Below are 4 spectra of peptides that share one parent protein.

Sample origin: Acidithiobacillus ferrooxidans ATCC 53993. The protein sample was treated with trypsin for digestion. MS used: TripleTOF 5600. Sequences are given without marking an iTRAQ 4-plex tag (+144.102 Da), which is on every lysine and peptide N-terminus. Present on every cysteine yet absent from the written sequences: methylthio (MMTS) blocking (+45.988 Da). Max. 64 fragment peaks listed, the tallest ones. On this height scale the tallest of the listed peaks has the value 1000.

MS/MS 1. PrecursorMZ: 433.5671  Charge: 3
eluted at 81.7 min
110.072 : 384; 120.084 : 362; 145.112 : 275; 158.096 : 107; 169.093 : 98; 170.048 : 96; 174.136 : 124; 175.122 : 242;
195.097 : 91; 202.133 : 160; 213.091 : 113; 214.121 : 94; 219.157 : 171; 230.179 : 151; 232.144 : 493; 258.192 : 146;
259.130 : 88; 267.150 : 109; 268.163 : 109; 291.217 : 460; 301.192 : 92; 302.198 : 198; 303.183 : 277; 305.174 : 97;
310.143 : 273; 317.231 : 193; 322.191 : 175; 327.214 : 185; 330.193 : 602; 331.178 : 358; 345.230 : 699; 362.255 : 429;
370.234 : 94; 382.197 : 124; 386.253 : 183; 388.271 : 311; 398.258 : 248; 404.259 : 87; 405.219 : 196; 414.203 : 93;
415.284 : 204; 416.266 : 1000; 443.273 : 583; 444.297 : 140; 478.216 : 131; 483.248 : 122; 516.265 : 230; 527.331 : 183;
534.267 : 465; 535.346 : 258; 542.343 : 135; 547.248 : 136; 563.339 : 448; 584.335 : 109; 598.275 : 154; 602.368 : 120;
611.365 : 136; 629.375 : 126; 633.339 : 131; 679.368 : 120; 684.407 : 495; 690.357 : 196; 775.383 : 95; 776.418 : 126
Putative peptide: SIVTGVEM(+15.99)FR
Chance of being right: 0.99
Alternatives: none in contention
Fragment annotation:
  175.122 y1
  322.191 y2
  598.275 y4
  232.144 b1
  345.230 b2
  444.297 b3
  602.368 b5
  158.096 y1-NH3
  633.339 y5-CH4SO
  327.214 b2-H2O
  527.331 b4-H2O
  317.231 a2
  120.084 F immonium
  145.112 tag ion

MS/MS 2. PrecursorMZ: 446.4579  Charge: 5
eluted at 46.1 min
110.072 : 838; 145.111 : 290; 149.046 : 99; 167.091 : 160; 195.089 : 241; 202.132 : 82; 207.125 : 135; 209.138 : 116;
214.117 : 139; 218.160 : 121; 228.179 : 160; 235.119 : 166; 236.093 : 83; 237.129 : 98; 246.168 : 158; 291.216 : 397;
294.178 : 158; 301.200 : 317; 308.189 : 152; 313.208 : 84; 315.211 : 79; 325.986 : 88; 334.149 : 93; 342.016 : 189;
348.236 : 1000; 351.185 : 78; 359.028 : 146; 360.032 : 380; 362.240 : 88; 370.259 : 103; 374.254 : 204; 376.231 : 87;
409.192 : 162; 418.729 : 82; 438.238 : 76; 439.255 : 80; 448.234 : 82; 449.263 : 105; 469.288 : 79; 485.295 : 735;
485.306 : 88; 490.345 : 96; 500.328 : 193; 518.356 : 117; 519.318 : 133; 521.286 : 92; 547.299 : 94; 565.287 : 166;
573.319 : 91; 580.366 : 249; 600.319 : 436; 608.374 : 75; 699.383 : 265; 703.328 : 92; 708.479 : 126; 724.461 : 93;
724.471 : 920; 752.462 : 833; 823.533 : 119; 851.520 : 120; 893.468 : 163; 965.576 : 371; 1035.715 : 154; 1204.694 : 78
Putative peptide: TKPHVNVGTIGHVDHGK
Chance of being right: 0.99
Alternatives: none in contention
Fragment annotation:
  291.216 y1
  348.236 y2
  485.295 y3
  600.319 y4
  699.383 y5
  418.729 y6++
  893.468 y7
  518.356 b2
  752.462 b4
  851.520 b5
  965.576 b6
  438.238 y7-H2O++
  1204.694 b9-H2O
  218.160 a1
  724.471 a4
  823.533 a5
  167.091 int GH-CO
  195.089 int GH
  207.125 int PH-CO
  214.117 int VN
  235.119 int PH
  370.259 int KP
  547.299 int PHVNV
  110.072 H immonium
  145.111 tag ion

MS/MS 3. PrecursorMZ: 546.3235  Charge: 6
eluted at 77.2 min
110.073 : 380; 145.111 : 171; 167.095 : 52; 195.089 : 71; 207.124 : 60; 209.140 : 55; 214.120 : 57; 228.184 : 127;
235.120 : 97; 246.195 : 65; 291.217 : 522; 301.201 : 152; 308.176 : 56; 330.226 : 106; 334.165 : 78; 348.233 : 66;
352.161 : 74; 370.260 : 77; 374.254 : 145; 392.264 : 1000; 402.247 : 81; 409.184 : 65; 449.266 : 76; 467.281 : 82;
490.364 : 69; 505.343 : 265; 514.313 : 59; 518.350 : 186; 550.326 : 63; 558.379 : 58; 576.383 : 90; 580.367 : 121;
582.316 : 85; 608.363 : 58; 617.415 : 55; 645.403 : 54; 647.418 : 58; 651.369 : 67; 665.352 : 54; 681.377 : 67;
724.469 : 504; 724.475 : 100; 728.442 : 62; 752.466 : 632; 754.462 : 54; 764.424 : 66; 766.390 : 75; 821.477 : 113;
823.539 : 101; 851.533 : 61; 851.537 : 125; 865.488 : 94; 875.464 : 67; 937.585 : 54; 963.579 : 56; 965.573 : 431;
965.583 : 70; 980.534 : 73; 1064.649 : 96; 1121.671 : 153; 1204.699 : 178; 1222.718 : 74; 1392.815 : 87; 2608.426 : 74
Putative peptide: TKPHVNVGTIGHVDHGKTTLTAALTK
Chance of being right: 0.99
Alternatives: none in contention
Fragment annotation:
  291.217 y1
  392.264 y2
  505.343 y3
  576.383 y4
  647.418 y5
  518.350 b2
  752.466 b4
  851.533 b5
  965.573 b6
  1064.649 b7
  1121.671 b8
  1222.718 b9
  1392.815 b11
  374.254 y2-H2O
  558.379 y4-H2O
  1204.699 b9-H2O
  2608.426 b21-H2O
  490.364 a2
  724.469 a4
  823.539 a5
  937.585 a6
  195.089 int GH
  207.124 int PH-CO
  214.120 int VN
  235.120 int PH
  330.226 int GK
  352.161 int HVD
  370.260 int KP
  409.184 int GHVD
  467.281 int HGK
  110.073 H immonium
  145.111 tag ion

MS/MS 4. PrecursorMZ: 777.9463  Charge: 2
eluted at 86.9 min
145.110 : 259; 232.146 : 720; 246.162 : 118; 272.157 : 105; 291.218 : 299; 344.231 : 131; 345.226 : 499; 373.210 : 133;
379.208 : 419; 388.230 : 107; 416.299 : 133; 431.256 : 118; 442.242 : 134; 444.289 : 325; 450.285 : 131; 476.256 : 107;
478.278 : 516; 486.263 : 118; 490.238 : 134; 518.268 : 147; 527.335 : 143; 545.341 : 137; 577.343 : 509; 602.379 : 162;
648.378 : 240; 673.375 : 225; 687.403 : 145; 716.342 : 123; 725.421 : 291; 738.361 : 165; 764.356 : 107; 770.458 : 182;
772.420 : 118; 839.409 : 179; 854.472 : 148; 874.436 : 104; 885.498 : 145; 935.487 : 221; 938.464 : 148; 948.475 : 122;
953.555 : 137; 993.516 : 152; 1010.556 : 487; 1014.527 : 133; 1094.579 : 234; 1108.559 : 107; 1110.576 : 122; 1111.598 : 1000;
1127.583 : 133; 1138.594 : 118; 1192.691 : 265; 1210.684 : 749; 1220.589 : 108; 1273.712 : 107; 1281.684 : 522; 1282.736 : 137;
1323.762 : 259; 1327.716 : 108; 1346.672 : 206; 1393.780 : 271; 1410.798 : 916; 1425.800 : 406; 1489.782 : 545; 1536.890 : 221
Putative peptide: SIVTGVEMFRK
Chance of being right: 0.99
Alternatives: none in contention
Fragment annotation:
  291.218 y1
  725.421 y4
  854.472 y5
  953.555 y6
  1010.556 y7
  1111.598 y8
  1210.684 y9
  1323.762 y10
  345.226 b2
  444.289 b3
  545.341 b4
  993.516 y7-NH3
  1094.579 y8-NH3
  527.335 b4-H2O
  416.299 a3
  145.110 tag ion

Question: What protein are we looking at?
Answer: Elongation factor Tu (tuf, A0A179BLI9).

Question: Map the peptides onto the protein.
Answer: TKPHVNVGTIGHVDHGK (9-25), TKPHVNVGTIGHVDHGKTTLTAALTK (9-34), SIVTGVEMFR (256-265), SIVTGVEMFRK (256-266).

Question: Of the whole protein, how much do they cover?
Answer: Residues covered: 37; residues in the protein: 396; coverage: 9%.